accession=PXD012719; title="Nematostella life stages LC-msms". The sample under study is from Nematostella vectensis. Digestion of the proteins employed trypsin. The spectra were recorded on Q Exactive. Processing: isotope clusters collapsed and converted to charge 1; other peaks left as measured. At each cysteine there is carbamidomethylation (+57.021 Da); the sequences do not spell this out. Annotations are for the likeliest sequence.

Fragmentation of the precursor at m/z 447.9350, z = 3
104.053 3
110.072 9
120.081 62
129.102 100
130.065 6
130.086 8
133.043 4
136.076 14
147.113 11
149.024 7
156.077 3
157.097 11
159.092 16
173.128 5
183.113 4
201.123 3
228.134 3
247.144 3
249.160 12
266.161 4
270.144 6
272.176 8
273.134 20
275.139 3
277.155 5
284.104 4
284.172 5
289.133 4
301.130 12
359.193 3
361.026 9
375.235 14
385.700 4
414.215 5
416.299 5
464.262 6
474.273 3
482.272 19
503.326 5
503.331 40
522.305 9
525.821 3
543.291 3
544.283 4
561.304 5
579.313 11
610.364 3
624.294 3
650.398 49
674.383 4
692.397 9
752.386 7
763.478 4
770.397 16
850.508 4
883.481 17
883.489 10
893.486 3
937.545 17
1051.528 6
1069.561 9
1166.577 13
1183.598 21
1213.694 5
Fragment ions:
120.081 imm(F)
129.102 y1-18
130.086 y1-17
136.076 imm(Y)
147.113 y1
275.139 b2-17
416.299 y3
474.273 b4-18
503.331 y4
525.821 y9(2+)
561.304 b5-18
579.313 b5
650.398 y5
674.383 b6-18
692.397 b6
763.478 y6
850.508 y7
937.545 y8
1213.694 y10
Top hit: KYLSSLFSLRK
Reliability: near certain
PTMs: none
Monoisotopic mass: 1340.7816 Da
Mass error: +1.2 ppm
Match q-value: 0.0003
Organism: Nematostella vectensis
Stretches of unproven order: L9-R10